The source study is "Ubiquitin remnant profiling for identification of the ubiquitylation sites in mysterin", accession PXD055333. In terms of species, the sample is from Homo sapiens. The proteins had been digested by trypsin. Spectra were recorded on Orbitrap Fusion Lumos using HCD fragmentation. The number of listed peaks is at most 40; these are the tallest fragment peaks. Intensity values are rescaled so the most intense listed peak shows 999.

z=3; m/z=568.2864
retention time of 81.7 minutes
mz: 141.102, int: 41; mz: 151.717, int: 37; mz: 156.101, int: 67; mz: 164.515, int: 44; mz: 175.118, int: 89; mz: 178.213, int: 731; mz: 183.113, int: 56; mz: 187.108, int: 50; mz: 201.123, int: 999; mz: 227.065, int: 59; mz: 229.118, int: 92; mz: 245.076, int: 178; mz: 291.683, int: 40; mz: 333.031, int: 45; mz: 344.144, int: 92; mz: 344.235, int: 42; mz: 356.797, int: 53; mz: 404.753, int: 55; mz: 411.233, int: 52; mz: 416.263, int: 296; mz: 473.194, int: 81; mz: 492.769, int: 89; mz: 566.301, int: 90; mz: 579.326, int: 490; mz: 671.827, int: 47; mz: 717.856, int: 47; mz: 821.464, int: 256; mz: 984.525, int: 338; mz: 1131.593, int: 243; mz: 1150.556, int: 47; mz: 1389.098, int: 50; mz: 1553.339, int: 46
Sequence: DIEDVFYK[+114.0429]YGAIR [0.99]
Modified residues: a diglycine remnant of ubiquitin on K8
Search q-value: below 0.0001
From protein: Serine/arginine-rich splicing factor 1 (SRSF1, Q07955)
Location: 31-43
Measured neutral mass: 1701.837 Da
Fragment annotation:
mz: 141.102, int: 41 <n/a>; mz: 151.717, int: 37 <n/a>; mz: 156.101, int: 67 <n/a>; mz: 164.515, int: 44 <n/a>; mz: 175.118, int: 89 <y1+>; mz: 178.213, int: 731 <n/a>; mz: 183.113, int: 56 <n/a>; mz: 187.108, int: 50 <n/a>; mz: 201.123, int: 999 <a2+>; mz: 227.065, int: 59 <int. ED-H2O>; mz: 229.118, int: 92 <b2+>; mz: 245.076, int: 178 <int. ED>; mz: 291.683, int: 40 <n/a>; mz: 333.031, int: 45 <n/a>; mz: 344.144, int: 92 <int. EDV>; mz: 344.235, int: 42 <n/a>; mz: 356.797, int: 53 <n/a>; mz: 404.753, int: 55 <n/a>; mz: 411.233, int: 52 <y6++>; mz: 416.263, int: 296 <y4+>; mz: 473.194, int: 81 <b4+>; mz: 492.769, int: 89 <y7++>; mz: 566.301, int: 90 <y8++>; mz: 579.326, int: 490 <y5+>; mz: 671.827, int: 47 <n/a>; mz: 717.856, int: 47 <n/a>; mz: 821.464, int: 256 <y6+>; mz: 984.525, int: 338 <y7+>; mz: 1131.593, int: 243 <y8+>; mz: 1150.556, int: 47 <n/a>; mz: 1389.098, int: 50 <n/a>; mz: 1553.339, int: 46 <n/a>